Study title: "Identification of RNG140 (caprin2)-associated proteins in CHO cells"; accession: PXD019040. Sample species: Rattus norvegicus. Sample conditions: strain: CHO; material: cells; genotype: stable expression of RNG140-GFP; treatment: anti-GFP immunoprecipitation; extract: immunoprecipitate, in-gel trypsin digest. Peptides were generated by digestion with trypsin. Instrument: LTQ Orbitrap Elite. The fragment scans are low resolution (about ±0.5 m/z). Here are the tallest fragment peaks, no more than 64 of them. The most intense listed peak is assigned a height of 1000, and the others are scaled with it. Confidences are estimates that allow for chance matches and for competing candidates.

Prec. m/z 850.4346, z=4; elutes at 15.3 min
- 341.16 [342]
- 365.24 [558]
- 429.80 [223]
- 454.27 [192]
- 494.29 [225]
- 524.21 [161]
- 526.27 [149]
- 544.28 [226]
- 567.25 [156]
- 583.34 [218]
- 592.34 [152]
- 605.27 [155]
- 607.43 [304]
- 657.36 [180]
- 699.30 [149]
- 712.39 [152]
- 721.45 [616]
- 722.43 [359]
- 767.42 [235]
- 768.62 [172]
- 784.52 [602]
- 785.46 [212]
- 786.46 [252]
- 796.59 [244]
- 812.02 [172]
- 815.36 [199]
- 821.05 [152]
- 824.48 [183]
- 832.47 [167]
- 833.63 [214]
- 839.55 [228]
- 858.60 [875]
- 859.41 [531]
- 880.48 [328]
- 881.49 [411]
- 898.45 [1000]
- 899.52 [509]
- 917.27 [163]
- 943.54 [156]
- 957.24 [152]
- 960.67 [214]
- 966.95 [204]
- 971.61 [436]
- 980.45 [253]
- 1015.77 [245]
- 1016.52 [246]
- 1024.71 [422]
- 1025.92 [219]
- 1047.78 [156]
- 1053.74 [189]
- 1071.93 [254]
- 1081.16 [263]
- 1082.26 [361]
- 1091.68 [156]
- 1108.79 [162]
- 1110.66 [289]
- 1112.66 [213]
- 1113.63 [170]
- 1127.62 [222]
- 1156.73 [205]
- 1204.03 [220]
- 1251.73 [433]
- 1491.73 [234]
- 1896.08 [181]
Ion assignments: 365.24: y3, 494.29: y4, 607.43: y5, 721.45: y6, 858.60: y7, 429.80: y7^2+, 971.61: y8, 1491.73: y12, 1024.71: y17^2+, 1081.16: y18^2+, 784.52: b7, 898.45: b8, 1110.66: b10, 1015.77: y17-H2O^2+, 526.27: b5-NH3, 880.48: b8-H2O, 1091.68: b19-H2O^2+, 767.42: b7-NH3 or b14-H2O^2+, 881.49: b8-NH3 or b16-H2O^2+, 722.43: y6 isotope, 785.46: b7 isotope, 859.41: y7 isotope, 899.52: b8 isotope
Top candidate: LKN[+0.9840]GEQLNPDQLEAVEKYEEVLHNLEFAK
How sure: moderate, 65%
Not ruled out: LKNGEQ[+0.9840]LNPDQLEAVEKYEEVLHNLEFAK (very low, 15%)
The doubt is over which residue is modified.
Precursor neutral mass: 3397.709 Da